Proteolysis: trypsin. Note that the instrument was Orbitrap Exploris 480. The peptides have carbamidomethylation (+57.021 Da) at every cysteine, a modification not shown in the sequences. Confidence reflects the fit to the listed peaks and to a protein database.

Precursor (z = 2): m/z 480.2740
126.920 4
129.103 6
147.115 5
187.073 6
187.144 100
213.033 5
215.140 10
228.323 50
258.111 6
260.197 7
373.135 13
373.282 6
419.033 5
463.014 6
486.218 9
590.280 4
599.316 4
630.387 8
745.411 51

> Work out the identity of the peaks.
y1 +K	147.115
y2 +L	260.197
y3 +L	373.282
y6 +AAD	630.387
y7 +D	745.411
b2 +TL	215.140
y1-H2O	129.103
a2	187.144
internal DA	187.073
internal DAA	258.111
internal DAAD	373.135

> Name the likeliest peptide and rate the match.
#1 TLDAADLLK (very high, 99%)

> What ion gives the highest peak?
m/z 187.144 is a2: the first 2 residues (TL), charge 1+, minus CO.